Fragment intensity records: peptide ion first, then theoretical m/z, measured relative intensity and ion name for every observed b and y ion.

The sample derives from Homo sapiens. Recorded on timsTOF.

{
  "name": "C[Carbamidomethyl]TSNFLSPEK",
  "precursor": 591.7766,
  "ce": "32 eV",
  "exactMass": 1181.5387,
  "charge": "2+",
  "ions": [[373.208, 100, "y3"], [460.240, 49, "y4"], [573.324, 58, "y5"], [720.393, 22, "y6"], [810.345, 22, "b7"], [834.436, 51, "y7"], [921.468, 46, "y8"], [1022.515, 33, "y9"]]
}

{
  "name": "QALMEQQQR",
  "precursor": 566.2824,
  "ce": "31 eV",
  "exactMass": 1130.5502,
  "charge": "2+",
  "ions": [[303.178, 25, "y2"], [313.187, 41, "b3"], [431.236, 24, "y3"], [444.228, 22, "b4"], [559.295, 47, "y4"], [573.270, 21, "b5"], [688.337, 100, "y5"], [701.329, 36, "b6"], [819.378, 14, "y6"], [932.462, 29, "y7"], [957.446, 23, "b8"], [1003.499, 19, "y8"]]
}

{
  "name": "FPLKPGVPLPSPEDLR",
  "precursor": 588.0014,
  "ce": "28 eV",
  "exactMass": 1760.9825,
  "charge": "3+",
  "ions": [[288.203, 43, "y2"], [315.166, 90, "y5^2"], [358.682, 95, "y6^2"], [407.209, 74, "y7^2"], [418.755, 36, "b8^2"], [475.297, 51, "b9^2"], [486.307, 27, "b4"], [512.277, 93, "y9^2"], [629.325, 36, "y5"], [716.357, 33, "y6"], [737.901, 50, "b14^2"], [739.450, 40, "b7"], [759.438, 31, "y14^2"], [813.410, 100, "y7"], [926.494, 61, "y8"], [949.587, 35, "b9"], [1023.547, 24, "y9"], [1133.672, 28, "b11"], [1276.690, 36, "y12"]]
}

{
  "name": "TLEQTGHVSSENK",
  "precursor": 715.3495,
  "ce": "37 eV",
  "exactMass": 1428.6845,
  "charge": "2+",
  "ions": [[344.182, 45, "b3"], [472.240, 61, "b4"], [477.230, 93, "y4"], [564.262, 50, "y5"], [573.288, 30, "b5"], [663.331, 60, "y6"], [767.368, 60, "b7"], [800.390, 57, "y7"], [857.411, 62, "y8"], [866.437, 66, "b8"], [953.469, 83, "b9"], [958.459, 100, "y9"], [1040.501, 47, "b10"], [1086.517, 23, "y10"], [1169.543, 40, "b11"], [1215.560, 47, "y11"], [1283.586, 59, "b12"]]
}

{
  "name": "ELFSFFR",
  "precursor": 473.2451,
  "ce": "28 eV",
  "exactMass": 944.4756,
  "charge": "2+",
  "ions": [[322.187, 70, "y2"], [469.256, 56, "y3"], [477.234, 27, "b4"], [556.288, 100, "y4"], [703.356, 66, "y5"], [816.440, 46, "y6"]]
}

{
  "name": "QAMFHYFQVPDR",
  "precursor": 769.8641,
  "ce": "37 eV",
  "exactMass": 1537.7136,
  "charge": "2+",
  "ions": [[331.143, 60, "b3"], [387.199, 100, "y3"], [478.212, 78, "b4"], [486.267, 30, "y4"], [614.326, 20, "y5"], [615.271, 28, "b5"], [761.394, 60, "y6"], [778.334, 22, "b6"], [924.457, 36, "y7"], [1061.516, 30, "y8"], [1152.530, 24, "b9"], [1208.585, 15, "y9"], [1339.625, 49, "y10"]]
}

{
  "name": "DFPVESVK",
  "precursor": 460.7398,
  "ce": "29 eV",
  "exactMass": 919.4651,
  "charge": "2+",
  "ions": [[246.181, 25, "y2"], [333.213, 16, "y3"], [462.256, 40, "y4"], [561.324, 34, "y5"], [658.377, 100, "y6"], [675.298, 36, "b6"], [805.445, 10, "y7"]]
}

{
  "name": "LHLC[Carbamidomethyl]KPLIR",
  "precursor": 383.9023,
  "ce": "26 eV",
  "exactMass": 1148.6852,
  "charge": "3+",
  "ions": [[251.150, 36, "b2"], [288.203, 65, "y2"], [364.234, 35, "b3"], [401.287, 100, "y3"], [450.278, 17, "y7^2"], [498.340, 80, "y4"], [518.808, 53, "y8^2"], [524.265, 41, "b4"], [626.435, 29, "y5"], [786.465, 35, "y6"], [862.497, 31, "b7"], [899.549, 16, "y7"]]
}